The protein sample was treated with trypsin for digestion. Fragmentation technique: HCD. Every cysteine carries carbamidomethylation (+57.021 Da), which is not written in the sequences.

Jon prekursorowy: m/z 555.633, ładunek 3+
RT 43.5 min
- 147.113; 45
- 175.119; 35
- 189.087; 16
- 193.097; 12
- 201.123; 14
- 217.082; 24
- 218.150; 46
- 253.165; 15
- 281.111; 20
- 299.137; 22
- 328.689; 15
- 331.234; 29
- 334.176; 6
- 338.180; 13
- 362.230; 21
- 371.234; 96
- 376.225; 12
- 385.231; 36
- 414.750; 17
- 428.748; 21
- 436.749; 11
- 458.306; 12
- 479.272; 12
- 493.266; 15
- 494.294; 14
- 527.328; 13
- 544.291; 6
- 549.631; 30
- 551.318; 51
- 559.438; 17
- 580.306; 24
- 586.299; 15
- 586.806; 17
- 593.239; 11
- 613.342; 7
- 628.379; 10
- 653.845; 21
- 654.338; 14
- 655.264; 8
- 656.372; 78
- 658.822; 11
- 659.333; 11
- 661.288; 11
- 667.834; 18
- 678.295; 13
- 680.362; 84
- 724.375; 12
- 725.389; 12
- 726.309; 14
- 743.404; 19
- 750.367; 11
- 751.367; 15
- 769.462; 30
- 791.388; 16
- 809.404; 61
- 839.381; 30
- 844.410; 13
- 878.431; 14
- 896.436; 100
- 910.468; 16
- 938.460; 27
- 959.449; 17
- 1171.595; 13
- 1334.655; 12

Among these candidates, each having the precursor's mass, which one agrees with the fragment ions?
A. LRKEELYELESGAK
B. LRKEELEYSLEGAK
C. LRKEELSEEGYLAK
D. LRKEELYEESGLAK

LRKEELSEEGYLAK, candidate C.

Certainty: high, 99%
Peaks accounted for:
147.113 → y1
189.087 → int(SE-CO)
201.123 → y2-NH3
217.082 → int(SE)
218.150 → y2
253.165 → b2-NH3
328.689 → b5++
331.234 → y3
334.176 → int(GYL)
376.225 → b6-H2O++
385.231 → b6++
428.748 → b7++
493.266 → b8++
494.294 → y4
527.328 → b4
549.631 → parent-H2O+++
551.318 → y5
586.299 → b10++
586.806 → b10++ isotope
628.379 → a5
656.372 → b5
658.822 → b11-H2O++
667.834 → b11++
680.362 → y6
724.375 → b12++
769.462 → b6
791.388 → y7-H2O
809.404 → y7
878.431 → y8-H2O
896.436 → y8
1171.595 → b10
1334.655 → b11
Likely also present: RVSISEGDDKIEYR [z=3] - y1 175.119, y2 338.180, y4 580.306, b8 844.410, y7 938.460, b9 959.449